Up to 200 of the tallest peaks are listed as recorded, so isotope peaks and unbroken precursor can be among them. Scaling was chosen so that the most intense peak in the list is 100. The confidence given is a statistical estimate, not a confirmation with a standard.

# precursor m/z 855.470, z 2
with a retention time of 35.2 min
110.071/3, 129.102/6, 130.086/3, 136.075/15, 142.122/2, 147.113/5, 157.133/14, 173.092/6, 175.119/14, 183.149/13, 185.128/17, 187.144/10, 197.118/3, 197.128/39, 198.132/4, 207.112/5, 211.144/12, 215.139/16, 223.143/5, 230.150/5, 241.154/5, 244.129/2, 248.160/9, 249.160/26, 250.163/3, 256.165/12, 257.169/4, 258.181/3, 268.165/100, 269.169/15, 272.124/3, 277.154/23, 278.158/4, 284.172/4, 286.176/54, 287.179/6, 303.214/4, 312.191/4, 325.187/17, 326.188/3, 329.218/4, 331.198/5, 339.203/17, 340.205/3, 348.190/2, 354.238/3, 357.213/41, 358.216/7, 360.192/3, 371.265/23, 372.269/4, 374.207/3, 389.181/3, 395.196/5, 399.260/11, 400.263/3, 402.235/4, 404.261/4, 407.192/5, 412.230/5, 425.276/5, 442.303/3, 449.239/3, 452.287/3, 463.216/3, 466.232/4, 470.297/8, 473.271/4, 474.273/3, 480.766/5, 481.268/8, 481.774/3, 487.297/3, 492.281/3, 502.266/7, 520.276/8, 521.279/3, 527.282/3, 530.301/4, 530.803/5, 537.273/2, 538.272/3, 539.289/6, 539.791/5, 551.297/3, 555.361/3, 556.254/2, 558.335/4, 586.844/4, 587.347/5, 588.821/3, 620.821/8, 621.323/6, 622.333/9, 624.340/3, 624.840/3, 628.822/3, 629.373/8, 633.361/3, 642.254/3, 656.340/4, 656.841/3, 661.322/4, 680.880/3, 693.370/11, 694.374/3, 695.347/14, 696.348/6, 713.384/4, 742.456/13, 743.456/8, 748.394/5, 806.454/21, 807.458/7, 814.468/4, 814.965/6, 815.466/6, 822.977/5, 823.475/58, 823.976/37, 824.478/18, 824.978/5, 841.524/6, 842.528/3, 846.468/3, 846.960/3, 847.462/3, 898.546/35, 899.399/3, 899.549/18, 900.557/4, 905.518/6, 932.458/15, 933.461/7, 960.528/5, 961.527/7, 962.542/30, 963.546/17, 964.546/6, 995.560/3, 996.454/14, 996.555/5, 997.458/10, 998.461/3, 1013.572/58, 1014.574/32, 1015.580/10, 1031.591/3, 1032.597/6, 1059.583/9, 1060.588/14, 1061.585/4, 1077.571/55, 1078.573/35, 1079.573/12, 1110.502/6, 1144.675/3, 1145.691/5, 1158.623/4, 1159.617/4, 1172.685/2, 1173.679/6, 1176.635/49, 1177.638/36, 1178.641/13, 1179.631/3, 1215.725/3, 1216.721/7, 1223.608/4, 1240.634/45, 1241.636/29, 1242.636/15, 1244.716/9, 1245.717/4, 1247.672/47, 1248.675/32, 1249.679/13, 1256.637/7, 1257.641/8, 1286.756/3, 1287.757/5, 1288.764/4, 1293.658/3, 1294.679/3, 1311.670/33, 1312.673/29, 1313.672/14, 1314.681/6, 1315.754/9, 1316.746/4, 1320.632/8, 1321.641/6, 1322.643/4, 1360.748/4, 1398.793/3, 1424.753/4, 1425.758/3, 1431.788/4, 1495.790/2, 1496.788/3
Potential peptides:
  ITAIAYN(+0.98)GVLAAM(+15.99)TKR - high, 99%
Chemical formula: C75H128N20O23S | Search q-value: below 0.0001 | Stretches of unproven order: I1-T2
Ion assignments: 268.165 = b3-H2O | 1013.572 = y10-CH4SO | 1077.571 = y10 | 286.176 = b3 | 1176.635 = y11-CH4SO | 1247.672 = y12-CH4SO | 1240.634 = y11 | 357.213 = internal TAIA | 197.128 = b2-H2O | 1177.638 = y11-CH4SO iso1 | 898.546 = y9-CH4SO | 1078.573 = y10 iso1 | 1311.670 = y12 | 1248.675 = y12-CH4SO iso1 | 1014.574 = y10-CH4SO iso1 | 962.542 = y9 | 1241.636 = y11 iso1 | 1312.673 = y12 iso1 | 371.265 = a4 | 806.454 = y7 | 899.549 = y9-CH4SO iso1 | 963.546 = y9 iso1 | 215.139 = b2 | 136.075 = immonium Y | 1242.636 = y11 iso2 | 269.169 = b3-H2O iso1 | 175.119 = y1 | 1313.672 = y12 iso2 | 1249.679 = y12-CH4SO iso2 | 742.456 = y7-CH4SO | 1178.641 = y11-CH4SO iso2 | 1079.573 = y10 iso2 | 256.165 = internal AIA | 693.370 = y6 | 399.260 = b4 | 1015.580 = y10-CH4SO iso2 | 187.144 = a2 | 622.333 = y5 | 620.821 = y11++ | 470.297 = b5 | 629.373 = y6-CH4SO | 743.456 = y7-CH4SO iso1 | 358.216 = internal TAIA iso1 | 807.458 = y7 iso1 | 905.518 = y8 | 841.524 = y8-CH4SO | 287.179 = b3 iso1 | 539.289 = y10++ | 621.323 = y11++ iso1 | 964.546 = y9 iso2 | 1314.681 = y12 iso3 | 539.791 = y10++ iso1 | 558.335 = y5-CH4SO | 1223.608 = y11-NH3 | 198.132 = b2-H2O iso1 | 1424.753 = y13 | 656.340 = y12++ | 1360.748 = y13-CH4SO | 900.557 = y9-CH4SO iso2 | 303.214 = y2 | 1431.788 = y14-CH4SO | 404.261 = y3 | 372.269 = a4 iso1 | 257.169 = internal AIA iso1 | 624.340 = y12-CH4SO++ | 1293.658 = y12-H2O | 633.361 = b6 | 452.287 = b5-H2O | 842.528 = y8-CH4SO iso1 | 442.303 = a5 | 272.124 = internal N(+0.98)GV | 694.374 = y6 iso1 | 1496.788 = y14 iso1 | 400.263 = b4 iso1 | 588.821 = y11-CH4SO++ | 1425.758 = y13 iso1 | 846.468 = parent-H2O++ | 656.841 = y12++ iso1 | 551.297 = y4 | 624.840 = y12-CH4SO++ iso1 | 487.297 = y4-CH4SO | 258.181 = a3 | 463.216 = internal IAYN(+0.98) | 348.190 = internal IAY | 1495.790 = y14

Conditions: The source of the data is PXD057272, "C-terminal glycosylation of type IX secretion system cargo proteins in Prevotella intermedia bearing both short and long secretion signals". Source organism: Prevotella intermedia ATCC 25611 = DSM 20706. Enzyme: trypsin. The spectra were recorded on Orbitrap Fusion Lumos.